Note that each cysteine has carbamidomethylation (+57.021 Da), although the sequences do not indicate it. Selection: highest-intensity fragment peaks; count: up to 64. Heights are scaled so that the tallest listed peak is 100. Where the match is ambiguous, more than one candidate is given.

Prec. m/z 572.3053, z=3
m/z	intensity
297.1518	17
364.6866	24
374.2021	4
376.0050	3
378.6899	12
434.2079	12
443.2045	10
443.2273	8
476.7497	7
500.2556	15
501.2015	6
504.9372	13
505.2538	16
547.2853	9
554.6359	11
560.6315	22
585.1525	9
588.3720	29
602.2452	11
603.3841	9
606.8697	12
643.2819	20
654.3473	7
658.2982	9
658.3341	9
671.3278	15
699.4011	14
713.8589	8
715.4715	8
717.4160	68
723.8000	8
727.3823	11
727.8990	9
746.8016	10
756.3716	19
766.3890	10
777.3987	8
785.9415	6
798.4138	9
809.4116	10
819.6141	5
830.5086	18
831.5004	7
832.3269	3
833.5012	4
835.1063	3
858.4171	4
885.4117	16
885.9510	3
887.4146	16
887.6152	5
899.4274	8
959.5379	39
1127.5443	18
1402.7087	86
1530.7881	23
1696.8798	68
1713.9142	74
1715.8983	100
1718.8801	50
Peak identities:
588.3720 → y_4+
717.4160 → y_5+
830.5086 → y_6+
959.5379 → y_7+
756.3716 → b_6+
378.6899 → b_6++
885.4117 → b_7+
443.2045 → b_7++
1127.5443 → b_9+
671.3278 → b_10++
699.4011 → y_5-H2O+
434.2079 → b_7-H2O++
Interpretation: LYHNEVEIEK(+86.04)LNK, 0.35 or LYHNEVEIEKLNK(+86.04), 0.05 or something unlisted, 0.60
Same sequence; the site is what is uncertain.

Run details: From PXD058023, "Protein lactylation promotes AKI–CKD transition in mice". Material from Mus musculus was analysed. Conditions of this sample: material: kidney. Proteolysis was carried out with trypsin. Instrument for these spectra: timsTOF Pro. Fragment m/z values are singly charged equivalents where a charge could be assigned, and as recorded otherwise.